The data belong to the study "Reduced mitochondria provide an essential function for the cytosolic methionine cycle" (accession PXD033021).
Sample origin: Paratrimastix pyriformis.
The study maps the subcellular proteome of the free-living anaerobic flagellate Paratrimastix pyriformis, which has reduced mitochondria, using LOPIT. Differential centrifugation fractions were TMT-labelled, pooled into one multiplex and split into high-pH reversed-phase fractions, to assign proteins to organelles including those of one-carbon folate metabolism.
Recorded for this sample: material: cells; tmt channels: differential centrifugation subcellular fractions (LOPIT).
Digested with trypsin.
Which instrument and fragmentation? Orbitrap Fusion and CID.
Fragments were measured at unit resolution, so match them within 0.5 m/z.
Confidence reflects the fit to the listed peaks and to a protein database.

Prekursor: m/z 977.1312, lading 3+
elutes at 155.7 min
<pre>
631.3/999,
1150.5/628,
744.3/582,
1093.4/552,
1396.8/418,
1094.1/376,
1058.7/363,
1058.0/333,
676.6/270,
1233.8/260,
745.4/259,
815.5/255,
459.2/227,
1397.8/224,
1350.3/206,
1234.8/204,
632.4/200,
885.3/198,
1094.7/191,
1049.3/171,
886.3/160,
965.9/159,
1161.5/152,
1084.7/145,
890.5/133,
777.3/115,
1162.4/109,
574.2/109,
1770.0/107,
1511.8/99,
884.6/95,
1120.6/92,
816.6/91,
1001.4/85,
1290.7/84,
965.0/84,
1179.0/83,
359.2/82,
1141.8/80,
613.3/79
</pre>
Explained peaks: y5 459.2 | y6 +N(deam) 574.2 | y7 +G 631.3 | y8 +L 744.3 | y9 +A 815.5 | y11 +DA 1001.4 | y12 +C(cam) 1161.5 | y13 +E 1290.7 | b1 +(tmt)-E 359.2 | b4 +LGF 676.6 | b5 +T 777.3 | b6 +L 890.5 | b8 +DD 1120.6 | b9 +L 1233.8 | b10 +Y 1396.8 | b11 +D 1511.8 | b13(2+) +QE 885.3 | b14(2+) +C(cam) 965.0 | b16(2+) +DA 1058.0 | b17(2+) +A 1093.4 | b18(2+) +L 1150.5 | b19(2+) +G 1179.0 | y7-H2O 613.3 | b17-H2O(2+) 1084.7 | y7 iso1 632.4 | y8 iso1 745.4 | y9 iso1 816.6 | y12 iso1 1162.4 | b9 iso1 1234.8 | b10 iso1 1397.8
Leading candidate: (tmt)-ELGFTLDDLYDQEC(cam)DAALGN(deam)GGLGR
Probability correct: 95%
Also possible: none in contention
PTMs: a TMT 6/10/11-plex tag on the N-terminus, carbamidomethylation on C14 and deamidation on N20
Monoisotopic mass: 2928.3650 Da
Error: +2.3 ppm
Cleavages seen: 16 of 24
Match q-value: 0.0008
Protein match: Alpha-1,4 glucan phosphorylase (PAPYR_3115, A0ABQ8UUU0)
Position in protein: 168-192
Measured neutral mass: 2928.372 Da
Order not shown by the fragments: L2-F4, D15-A16, G21-R25